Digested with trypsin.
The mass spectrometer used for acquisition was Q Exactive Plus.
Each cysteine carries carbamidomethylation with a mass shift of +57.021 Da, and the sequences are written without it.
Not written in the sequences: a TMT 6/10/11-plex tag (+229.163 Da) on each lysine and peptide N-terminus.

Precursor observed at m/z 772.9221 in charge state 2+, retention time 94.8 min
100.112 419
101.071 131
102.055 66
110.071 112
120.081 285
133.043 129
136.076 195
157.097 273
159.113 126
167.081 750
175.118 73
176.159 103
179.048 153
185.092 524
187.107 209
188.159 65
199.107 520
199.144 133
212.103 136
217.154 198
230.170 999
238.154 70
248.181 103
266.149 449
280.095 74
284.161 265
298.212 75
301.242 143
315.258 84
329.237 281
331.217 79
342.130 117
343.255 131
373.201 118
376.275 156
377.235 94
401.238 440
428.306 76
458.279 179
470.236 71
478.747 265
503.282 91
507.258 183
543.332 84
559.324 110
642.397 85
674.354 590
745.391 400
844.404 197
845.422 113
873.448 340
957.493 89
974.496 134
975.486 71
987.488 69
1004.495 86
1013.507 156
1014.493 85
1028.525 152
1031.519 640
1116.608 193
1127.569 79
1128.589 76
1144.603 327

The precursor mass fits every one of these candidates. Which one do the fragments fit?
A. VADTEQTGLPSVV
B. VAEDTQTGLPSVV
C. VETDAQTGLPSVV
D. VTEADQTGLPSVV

VETDAQTGLPSVV, listed as C. b and y ions with a match: 8 for A, 8 for B, 11 for C and 9 for D.

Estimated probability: 0.99
Identified fragments: y2 (217.154), y4 (401.238), b1 (329.237), b2 (458.279), b3 (559.324), b4 (674.354), b5 (745.391), b6 (873.448), b7 (974.496), b8 (1031.519), b9 (1144.603), y2-H2O (199.144), b8-H2O (1013.507), b8-NH3 (1014.493), b9-NH3 (1127.569), a1 (301.242), a9 (1116.608), int. PSV-H2O (266.149), int. PSV (284.161), immonium Q (101.071), immonium E (102.055), whole tag (230.170)